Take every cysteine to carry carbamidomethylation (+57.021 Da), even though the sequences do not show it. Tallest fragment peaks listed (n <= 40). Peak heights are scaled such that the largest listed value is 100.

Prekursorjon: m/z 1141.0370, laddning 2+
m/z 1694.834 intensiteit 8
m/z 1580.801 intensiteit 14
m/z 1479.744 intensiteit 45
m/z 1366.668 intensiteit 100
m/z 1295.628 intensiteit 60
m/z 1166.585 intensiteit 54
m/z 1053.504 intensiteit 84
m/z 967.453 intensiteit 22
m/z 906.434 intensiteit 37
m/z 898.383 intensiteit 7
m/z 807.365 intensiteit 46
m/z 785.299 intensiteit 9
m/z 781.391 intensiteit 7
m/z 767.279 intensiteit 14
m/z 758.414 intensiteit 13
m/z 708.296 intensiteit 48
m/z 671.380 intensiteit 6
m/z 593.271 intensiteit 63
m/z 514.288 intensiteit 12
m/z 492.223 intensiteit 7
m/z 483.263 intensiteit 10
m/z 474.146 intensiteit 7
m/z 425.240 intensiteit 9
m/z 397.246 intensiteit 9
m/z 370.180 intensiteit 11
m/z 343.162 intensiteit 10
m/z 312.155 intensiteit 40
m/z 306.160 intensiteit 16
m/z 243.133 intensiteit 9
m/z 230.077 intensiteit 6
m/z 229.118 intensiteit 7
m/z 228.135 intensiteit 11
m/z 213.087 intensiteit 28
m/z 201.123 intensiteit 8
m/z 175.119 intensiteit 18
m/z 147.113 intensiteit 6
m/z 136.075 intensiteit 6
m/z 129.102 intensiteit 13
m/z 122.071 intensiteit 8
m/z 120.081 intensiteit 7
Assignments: 120.081: immonium F, 175.119: y1, 228.135: b2, 230.077: internal ND, 243.133: internal EI, 306.160: y2, 343.162: b3, 474.146: internal NDED, 492.223: y4, 593.271: y5, 708.296: y6, 785.299: b7-NH3, 807.365: y7, 898.383: b8-NH3, 906.434: y8, 1053.504: y9, 1166.585: y10, 1295.628: y11, 1366.668: y12, 1479.744: y13, 1580.801: y14, 1694.834: y15
Possible peptides:
  LNDEDNTLAEIFVVDTGEMR, very strong
Modified residues: none; Formula: C96H153N25O37S; Calculated monoisotopic mass: 2280.0580 Da; Precursor neutral mass: 2280.059 Da; Order taken from the database: L1-N2, E4-D5, G17-E18

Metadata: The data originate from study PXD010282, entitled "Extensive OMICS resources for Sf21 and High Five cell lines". Organisms in this study: Spodoptera frugiperda and Trichoplusia ni. Experimental condition: strain: Sf21; material: cells; extract: tryptic peptides, high pH reversed-phase prefractionated; method: MaxQuant Andromeda peak list, HCD FTMS. Proteins were digested with trypsin. Fragment peaks have been charge-reduced to 1+ wherever their charge could be determined.